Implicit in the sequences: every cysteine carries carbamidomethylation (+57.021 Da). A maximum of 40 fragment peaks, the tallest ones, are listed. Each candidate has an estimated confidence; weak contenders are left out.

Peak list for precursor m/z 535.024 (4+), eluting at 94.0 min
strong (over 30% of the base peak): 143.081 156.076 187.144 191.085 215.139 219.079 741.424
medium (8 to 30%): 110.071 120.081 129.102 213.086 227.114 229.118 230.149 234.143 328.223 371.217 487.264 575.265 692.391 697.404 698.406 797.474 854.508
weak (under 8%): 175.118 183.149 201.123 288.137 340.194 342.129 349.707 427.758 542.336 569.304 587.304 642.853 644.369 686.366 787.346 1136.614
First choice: TIGDVLKHPELFPDPEDSK
Probability correct: 60%
Ions assigned: 110.071 [imm. H]; 120.081 [imm. F]; 129.102 [y1-H2O]; 187.144 [a2]; 215.139 [b2]; 234.143 [y2]; 288.137 [y5²⁺]; 342.129 [DPE internal]; 575.265 [y5]; 787.346 [y7]
Looks chimeric with: TLLPQLIDR (2+, m/z 534.83): 175.118 [y1]; 328.223 [b3]; 644.369 [y5]; 741.424 [y6]; 854.508 [y7]

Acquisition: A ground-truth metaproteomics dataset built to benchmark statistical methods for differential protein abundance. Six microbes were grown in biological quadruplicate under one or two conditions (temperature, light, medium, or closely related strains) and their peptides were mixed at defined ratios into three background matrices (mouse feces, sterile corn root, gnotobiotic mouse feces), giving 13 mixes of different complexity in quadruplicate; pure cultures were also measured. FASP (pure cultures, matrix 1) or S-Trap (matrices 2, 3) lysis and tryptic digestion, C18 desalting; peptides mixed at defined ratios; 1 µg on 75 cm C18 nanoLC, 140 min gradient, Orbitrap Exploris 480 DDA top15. Enzyme: trypsin. MS2 spectra: HCD, acquired on Orbitrap Exploris 480.